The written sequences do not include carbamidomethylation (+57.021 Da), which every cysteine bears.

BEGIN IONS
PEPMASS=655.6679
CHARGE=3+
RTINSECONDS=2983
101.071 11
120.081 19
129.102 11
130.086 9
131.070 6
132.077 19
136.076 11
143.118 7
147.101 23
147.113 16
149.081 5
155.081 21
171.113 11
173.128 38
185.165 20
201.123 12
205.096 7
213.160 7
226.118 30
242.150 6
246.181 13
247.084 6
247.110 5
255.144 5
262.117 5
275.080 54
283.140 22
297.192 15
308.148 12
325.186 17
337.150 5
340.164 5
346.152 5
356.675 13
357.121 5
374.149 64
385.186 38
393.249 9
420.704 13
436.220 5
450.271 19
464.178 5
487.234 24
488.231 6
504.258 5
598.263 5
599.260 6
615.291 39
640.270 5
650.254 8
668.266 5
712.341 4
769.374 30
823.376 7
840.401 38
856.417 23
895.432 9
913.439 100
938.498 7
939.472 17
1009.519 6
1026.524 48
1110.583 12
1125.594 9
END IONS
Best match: NCVIQPGAVIGSDGFGFVK (0.99)
Share of listed intensity explained: 69%; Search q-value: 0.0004; Precursor neutral mass: 1963.982 Da
Labelled peaks: imm. Q at 101.071; imm. F at 120.081; y1-H2O at 129.102; y1-NH3 at 130.086; internal AV-CO at 143.118; y1 at 147.113; internal PG at 155.081; internal AV at 171.113; internal VI-CO at 185.165; internal GF at 205.096; internal VI at 213.160; internal QP at 226.118; internal IQ at 242.150; y2 at 246.181; a2 at 247.084; internal GFG at 262.117; b2 at 275.080; internal QPG at 283.140; internal PGAV at 325.186; a3 at 346.152; b3-NH3 at 357.121; b3 at 374.149; y3 at 393.249; y4 at 450.271; b4 at 487.234; b5-NH3 at 598.263; b5 at 615.291; b6 at 712.341; b8-NH3 at 823.376; b8 at 840.401; y8 at 856.417; y9-H2O at 895.432; y9 at 913.439; b9 at 939.472; y10 at 1026.524; y11 at 1125.594

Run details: Proteins were cut into peptides with trypsin. MS/MS on Q Exactive HF, fragmentation by HCD.